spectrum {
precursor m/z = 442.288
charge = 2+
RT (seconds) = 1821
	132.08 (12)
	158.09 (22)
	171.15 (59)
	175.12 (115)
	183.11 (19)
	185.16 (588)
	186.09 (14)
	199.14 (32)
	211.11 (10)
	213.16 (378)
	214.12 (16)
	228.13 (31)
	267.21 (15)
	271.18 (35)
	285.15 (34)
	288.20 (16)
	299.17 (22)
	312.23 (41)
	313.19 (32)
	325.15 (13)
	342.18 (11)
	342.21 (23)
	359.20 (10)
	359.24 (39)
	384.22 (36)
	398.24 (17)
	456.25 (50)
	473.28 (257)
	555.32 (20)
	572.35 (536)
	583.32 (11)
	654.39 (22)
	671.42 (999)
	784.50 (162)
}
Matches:
1) VLVVNALR - 0.99
Modifications: none; Chemical formula: C40H74N12O10; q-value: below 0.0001; Source protein: Beta-lactamase domain protein (Fjoh_2442, A5FH55); Species: Flavobacterium johnsoniae; Precursor neutral mass: 882.561 Da; Order not fixed by the main ion series: none
Annotated peaks:
m/z 158.09: y1-NH3
m/z 171.15: internal VV-CO
m/z 175.12: y1
m/z 185.16: a2
m/z 186.09: internal NA
m/z 199.14: internal VV
m/z 213.16: b2
m/z 214.12: internal VN
m/z 271.18: y2-NH3
m/z 285.15: internal VNA
m/z 288.20: y2
m/z 299.17: internal NAL
m/z 312.23: b3
m/z 313.19: internal VVN
m/z 342.21: y3-NH3
m/z 359.24: y3
m/z 384.22: internal VVNA
m/z 398.24: internal VNAL
m/z 456.25: y4-NH3
m/z 473.28: y4
m/z 555.32: y5-NH3
m/z 572.35: y5
m/z 654.39: y6-NH3
m/z 671.42: y6
m/z 784.50: y7

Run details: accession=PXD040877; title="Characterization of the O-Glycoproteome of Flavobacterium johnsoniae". Species of origin: Flavobacterium johnsoniae UW101. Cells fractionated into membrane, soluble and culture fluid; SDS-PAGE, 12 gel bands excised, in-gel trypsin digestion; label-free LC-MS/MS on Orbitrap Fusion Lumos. Experimental condition: strain: UW101; material: soluble fraction; extract: SDS-PAGE gel bands, trypsin digest. Proteins were digested with trypsin. Acquisition instrument: Orbitrap Fusion Lumos.